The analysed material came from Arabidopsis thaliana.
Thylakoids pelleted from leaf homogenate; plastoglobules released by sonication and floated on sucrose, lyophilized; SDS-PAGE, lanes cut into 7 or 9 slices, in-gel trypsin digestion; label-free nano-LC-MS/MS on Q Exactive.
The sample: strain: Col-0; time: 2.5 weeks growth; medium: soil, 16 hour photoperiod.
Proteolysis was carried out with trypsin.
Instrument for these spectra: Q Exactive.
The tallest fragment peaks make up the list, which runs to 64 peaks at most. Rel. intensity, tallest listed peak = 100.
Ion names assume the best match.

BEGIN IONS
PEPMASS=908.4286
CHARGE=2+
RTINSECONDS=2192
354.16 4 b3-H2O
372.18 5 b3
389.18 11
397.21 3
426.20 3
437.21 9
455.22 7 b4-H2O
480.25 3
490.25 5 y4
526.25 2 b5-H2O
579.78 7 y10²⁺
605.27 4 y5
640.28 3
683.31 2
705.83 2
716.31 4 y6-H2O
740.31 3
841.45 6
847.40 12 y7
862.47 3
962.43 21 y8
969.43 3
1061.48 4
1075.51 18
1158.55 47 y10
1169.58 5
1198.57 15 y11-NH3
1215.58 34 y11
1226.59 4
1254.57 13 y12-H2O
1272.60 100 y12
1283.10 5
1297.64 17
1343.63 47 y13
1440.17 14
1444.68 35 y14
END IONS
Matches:
- ELETAGGPVDLT[Formyl]DDLDK: 90%
Modified residues: formylation on T12 | Molecular formula: C76H122N18O33 | Monoisotopic mass: 1814.8422 Da | Mass error: +0.3 ppm | Explained intensity: 75% | Backbone bonds with an ion: 9 of 16 | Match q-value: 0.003 | Order not shown by the fragments: E1-E3, P8-V9, L11-T12, D14-K17